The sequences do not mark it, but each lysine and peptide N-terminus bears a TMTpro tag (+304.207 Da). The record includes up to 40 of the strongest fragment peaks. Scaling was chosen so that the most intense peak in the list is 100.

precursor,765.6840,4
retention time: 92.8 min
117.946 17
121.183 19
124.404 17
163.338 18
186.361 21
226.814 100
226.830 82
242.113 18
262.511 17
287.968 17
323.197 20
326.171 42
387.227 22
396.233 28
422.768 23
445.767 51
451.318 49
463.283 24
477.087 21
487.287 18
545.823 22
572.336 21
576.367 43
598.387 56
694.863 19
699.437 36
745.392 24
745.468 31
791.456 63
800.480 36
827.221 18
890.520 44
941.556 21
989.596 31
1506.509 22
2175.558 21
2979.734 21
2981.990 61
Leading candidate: SAISQVVTAETLLPIDLGM[Oxidation]TTFK (90%)
Mods: oxidation on M19
Formula: C125[13C]14H233N27[15N]4O42S
Error: -1.7 ppm
Bonds covered: 9 of 22
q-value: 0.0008
From protein: ATP synthase gamma chain (atpG, Q6MGM6)
Residues whose order the peaks leave open: S1-A2, S4-Q5, T8-M19
Fragment ions:
mz,ion
791.456,b5
598.387,y2
451.318,y1
890.520,b6
576.367,b3
326.171,internal-PID
699.437,y3
800.480,y4
989.596,b7
463.283,b2

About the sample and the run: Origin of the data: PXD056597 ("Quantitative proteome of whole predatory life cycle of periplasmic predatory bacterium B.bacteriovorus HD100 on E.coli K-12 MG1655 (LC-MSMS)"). The sample was sourced from Bdellovibrio bacteriovorus HD100. Experimental condition: strain: HD100 and K-12 MG1655; material: cell pellet; genotype: wild type; medium: Ca/HEPES buffer. Proteins were subjected to digestion with trypsin. Data were collected on Orbitrap Fusion Lumos.